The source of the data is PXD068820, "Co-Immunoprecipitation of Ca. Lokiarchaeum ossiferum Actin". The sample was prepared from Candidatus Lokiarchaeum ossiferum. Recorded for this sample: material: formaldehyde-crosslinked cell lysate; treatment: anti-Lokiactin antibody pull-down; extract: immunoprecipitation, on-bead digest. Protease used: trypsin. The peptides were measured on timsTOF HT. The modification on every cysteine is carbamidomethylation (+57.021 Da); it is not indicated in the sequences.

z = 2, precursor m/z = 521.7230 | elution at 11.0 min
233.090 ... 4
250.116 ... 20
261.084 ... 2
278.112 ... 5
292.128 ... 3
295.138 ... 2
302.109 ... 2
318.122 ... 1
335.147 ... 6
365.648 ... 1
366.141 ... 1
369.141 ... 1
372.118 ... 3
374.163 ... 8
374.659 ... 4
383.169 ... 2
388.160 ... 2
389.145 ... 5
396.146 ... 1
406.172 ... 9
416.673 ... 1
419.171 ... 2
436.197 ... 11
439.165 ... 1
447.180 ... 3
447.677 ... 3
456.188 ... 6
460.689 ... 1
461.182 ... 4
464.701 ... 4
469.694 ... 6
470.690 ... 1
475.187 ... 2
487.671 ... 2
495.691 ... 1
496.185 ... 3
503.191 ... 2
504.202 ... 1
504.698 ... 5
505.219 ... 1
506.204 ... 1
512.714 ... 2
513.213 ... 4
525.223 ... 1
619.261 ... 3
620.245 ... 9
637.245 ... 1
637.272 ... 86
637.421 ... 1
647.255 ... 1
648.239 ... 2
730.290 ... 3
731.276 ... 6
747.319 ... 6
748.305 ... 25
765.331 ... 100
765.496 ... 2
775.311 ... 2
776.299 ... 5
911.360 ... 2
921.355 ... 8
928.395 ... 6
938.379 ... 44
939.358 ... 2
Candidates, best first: {"NYQNSTCR": 0.99}
Mods: only the fixed ones | Chemical formula: C40H63N15O16S | Calculated mass: 1041.4298 Da | Bonds covered: 5 of 7 | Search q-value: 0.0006 | Specificity: one end was not made by the enzyme
Peak labels:
| m/z | ion |
|---|---|
| 250.116 | a2 |
| 261.084 | b2-NH3 |
| 278.112 | b2 |
| 292.128 | int(YQ) |
| 318.122 | y2-NH3 |
| 335.147 | y2 |
| 374.163 | y6-H2O 2+ |
| 374.659 | y6-NH3 2+ |
| 383.169 | y6 2+ |
| 388.160 | b3-H2O |
| 389.145 | b3-NH3 |
| 406.172 | b3 |
| 419.171 | y3-NH3 |
| 436.197 | y3 |
| 456.188 | y7-NH3 2+ |
| 464.701 | y7 2+ |
| 503.191 | b4-NH3 |
| 505.219 | y4-H2O |
| 506.204 | y4-NH3 |
| 512.714 | prec-H2O 2+ |
| 513.213 | prec-NH3 2+ |
| 619.261 | y5-H2O |
| 620.245 | y5-NH3 |
| 637.272 | y5 |
| 747.319 | y6-H2O |
| 748.305 | y6-NH3 |
| 765.331 | y6 |
| 911.360 | y7-NH3 |
| 928.395 | y7 |